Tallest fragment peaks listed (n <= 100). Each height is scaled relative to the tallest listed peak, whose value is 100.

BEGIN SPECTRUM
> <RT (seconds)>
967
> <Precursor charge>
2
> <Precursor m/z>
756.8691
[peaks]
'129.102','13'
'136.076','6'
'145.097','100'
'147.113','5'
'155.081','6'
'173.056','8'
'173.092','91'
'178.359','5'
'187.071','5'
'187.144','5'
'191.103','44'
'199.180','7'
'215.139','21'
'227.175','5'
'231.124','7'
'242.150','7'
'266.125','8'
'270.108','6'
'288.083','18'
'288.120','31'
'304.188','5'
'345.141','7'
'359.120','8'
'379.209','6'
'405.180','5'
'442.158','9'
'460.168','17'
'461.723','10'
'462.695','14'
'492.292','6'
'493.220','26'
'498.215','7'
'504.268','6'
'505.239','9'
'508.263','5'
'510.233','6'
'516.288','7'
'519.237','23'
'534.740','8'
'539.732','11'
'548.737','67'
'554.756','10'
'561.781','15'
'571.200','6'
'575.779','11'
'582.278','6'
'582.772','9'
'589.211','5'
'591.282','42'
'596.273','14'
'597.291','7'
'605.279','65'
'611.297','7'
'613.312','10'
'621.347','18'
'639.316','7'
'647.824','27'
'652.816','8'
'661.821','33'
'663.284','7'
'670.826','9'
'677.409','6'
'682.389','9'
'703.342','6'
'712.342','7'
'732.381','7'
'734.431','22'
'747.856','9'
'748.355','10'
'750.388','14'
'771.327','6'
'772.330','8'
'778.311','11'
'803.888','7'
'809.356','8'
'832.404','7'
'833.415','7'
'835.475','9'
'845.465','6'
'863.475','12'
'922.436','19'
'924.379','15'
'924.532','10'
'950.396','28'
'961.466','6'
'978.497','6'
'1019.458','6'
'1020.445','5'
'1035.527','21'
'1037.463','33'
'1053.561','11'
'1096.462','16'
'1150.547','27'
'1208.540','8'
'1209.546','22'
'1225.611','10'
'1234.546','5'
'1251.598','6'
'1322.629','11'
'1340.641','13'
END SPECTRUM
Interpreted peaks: a2+ at 145.10; b2+ at 173.09; b11++ at 548.74; b12++ at 605.28; y2+ at 191.10; b13++ at 661.82; b3+ at 288.12; b10-H2O+ at 950.40; b12+ at 1209.55; internal-IT at 215.14; internal-DGD at 288.08; b5+ at 460.17; b11+ at 1096.46; b12-H2O++ at 596.27; y13+ at 1340.64; b13+ at 1322.63; y10+ at 1053.56; b11-H2O++ at 539.73; y9+ at 924.53; p-NH3++ at 748.36; y12+ at 1225.61; y12++ at 613.31; b5-H2O+ at 442.16; y13++ at 670.83; p-H2O++ at 747.86; y6+ at 682.39; internal-HQ at 266.13; internal-ADGD at 359.12; internal-DG at 173.06; b13-H2O++ at 652.82; internal-QL at 242.15; b14++ at 712.34; b4+ at 345.14; internal-LI-CO at 199.18; internal-HQL at 379.21; b3-H2O+ at 270.11; internal-HQLI at 492.29; b14-H2O++ at 703.34; b6-H2O+ at 571.20; b2-H2O+ at 155.08; internal-IT-CO at 187.14; y3+ at 304.19; internal-LI at 227.18; b6+ at 589.21; internal-AD at 187.07
Matches:
  TADGDEGGKHQLITA | 99%
Bonds covered: 10 of 14
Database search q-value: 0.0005
Precursor neutral mass: 1511.724 Da
Termini: one end was not made by the enzyme

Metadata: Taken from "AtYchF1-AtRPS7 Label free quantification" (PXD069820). This one is from Arabidopsis thaliana. Sample conditions: material: whole seedlings; time: 11 days old. Digestion of the proteins employed trypsin. Instrument = Orbitrap Fusion Lumos; fragmentation = HCD.